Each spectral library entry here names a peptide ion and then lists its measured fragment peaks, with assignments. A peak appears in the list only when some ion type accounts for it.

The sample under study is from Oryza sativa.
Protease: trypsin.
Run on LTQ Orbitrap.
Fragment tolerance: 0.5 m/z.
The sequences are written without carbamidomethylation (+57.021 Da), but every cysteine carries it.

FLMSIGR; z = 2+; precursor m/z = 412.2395
ion at 232.34, 8 <y2>
ion at 233.13, 20 <a2>
ion at 260.96, 40 <b2>
ion at 345.33, 5 <y3>
ion at 403.17, 8 <parent-H2O(2+)>
ion at 432.36, 24 <y4>
ion at 451.40, 4 <a4>
ion at 479.11, 5 <b4>
ion at 563.26, 100 <y5>
ion at 676.41, 3 <y6>
Confidence: 0.98

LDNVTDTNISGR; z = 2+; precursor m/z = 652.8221
ion at 232.25, 5 <y2>
ion at 319.28, 19 <y3>
ion at 343.13, 5 <b3>
ion at 414.11, 14 <a4 or y4-H2O>
ion at 432.34, 6 <y4>
ion at 442.30, 15 <b4>
ion at 538.84, 7 <y10(2+)>
ion at 543.30, 7 <b5>
ion at 546.31, 9 <y5>
ion at 643.86, 24 <parent-H2O(2+)>
ion at 647.54, 5 <y6>
ion at 741.30, 4 <b7-H2O>
ion at 762.43, 23 <y7>
ion at 763.38, 7 <y7 M+1>
ion at 845.35, 8 <y8-H2O or a8>
ion at 863.37, 100 <y8>
ion at 962.47, 8 <y9>
ion at 986.43, 11 <b9>
ion at 1073.41, 6 <b10>
Confidence: 0.99